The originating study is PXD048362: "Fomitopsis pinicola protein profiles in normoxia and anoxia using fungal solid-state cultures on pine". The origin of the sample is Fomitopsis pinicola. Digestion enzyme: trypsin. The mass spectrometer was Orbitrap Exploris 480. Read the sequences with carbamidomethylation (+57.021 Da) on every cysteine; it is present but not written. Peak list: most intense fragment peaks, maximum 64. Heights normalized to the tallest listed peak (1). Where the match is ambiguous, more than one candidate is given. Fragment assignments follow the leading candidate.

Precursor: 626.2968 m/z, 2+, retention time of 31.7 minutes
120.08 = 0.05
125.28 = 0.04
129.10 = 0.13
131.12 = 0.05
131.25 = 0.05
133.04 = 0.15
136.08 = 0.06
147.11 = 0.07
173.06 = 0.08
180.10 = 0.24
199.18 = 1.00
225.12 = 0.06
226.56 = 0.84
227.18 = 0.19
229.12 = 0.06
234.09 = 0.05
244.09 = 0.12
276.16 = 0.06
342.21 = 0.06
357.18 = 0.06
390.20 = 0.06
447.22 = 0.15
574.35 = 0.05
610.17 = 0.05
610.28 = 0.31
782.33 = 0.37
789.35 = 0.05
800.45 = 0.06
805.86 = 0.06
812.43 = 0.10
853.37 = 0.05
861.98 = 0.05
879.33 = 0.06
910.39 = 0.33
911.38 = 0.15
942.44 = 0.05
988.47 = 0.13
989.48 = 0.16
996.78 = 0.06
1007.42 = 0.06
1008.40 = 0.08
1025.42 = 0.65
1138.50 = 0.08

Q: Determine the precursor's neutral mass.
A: Mass (neutral) 1250.579 Da, computed as (m/z − 1.00728) × 2.

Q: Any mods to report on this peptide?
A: The answer is no.

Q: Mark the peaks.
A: [(147.11, "y1 +K"), (276.16, "y2 +E"), (390.20, "y3 +N"), (447.22, "y4 +G"), (610.28, "y5 +Y"), (782.33, "y7 +GD"), (853.37, "y8 +A"), (910.39, "y9 +G"), (1025.42, "y10 +D"), (1138.50, "y11 +L"), (227.18, "b2 +LL"), (342.21, "b3 +D"), (129.10, "y1-H2O"), (1008.40, "y10-NH3"), (199.18, "a2"), (173.06, "int. DG"), (229.12, "int. LD"), (244.09, "int. NE"), (357.18, "int. LDGA"), (136.08, "imm. Y")]

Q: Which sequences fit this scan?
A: LLDGAGDYGNEK, almost certain, 99%

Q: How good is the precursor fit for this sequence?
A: The mass error is +0.9 ppm, as the calculated m/z is 626.2962.

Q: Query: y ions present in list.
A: y1, y2, y3, y4, y5, y7, y8, y9, y10 and y11.

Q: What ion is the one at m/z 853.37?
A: m/z 853.37 = y8; the last 8 residues (AGDYGNEK), charge 1+.